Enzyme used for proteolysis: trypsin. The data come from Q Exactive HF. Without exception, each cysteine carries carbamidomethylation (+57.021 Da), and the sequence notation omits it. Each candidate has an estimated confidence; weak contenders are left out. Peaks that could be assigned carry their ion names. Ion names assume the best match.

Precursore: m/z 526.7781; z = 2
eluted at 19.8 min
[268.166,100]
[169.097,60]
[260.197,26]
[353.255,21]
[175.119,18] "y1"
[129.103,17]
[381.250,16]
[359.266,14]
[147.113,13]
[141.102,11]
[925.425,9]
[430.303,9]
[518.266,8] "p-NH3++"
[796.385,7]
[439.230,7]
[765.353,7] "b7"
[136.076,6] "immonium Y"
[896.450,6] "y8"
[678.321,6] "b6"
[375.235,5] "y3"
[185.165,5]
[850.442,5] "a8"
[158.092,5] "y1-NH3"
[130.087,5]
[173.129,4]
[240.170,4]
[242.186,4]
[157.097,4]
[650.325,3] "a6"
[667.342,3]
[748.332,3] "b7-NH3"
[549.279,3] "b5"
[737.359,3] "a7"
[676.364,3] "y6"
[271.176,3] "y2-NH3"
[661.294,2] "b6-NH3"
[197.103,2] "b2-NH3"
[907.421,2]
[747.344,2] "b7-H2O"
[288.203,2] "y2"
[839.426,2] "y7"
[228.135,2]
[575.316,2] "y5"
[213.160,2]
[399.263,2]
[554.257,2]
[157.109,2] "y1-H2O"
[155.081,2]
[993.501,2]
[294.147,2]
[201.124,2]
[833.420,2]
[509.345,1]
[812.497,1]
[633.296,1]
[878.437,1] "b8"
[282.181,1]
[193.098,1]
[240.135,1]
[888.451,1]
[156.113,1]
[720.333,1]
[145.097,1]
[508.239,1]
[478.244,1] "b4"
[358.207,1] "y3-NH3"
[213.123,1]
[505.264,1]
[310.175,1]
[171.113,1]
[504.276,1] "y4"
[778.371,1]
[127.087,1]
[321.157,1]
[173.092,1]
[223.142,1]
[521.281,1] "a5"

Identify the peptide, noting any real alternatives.
RGYTAESIR
Match probability: 99%
Probable co-eluting peptide: KEELDTYR, 2+, precursor 527.26. Ions: y3 = 439.230, y4 = 554.257, y5 = 667.342, y6 = 796.385, y7 = 925.425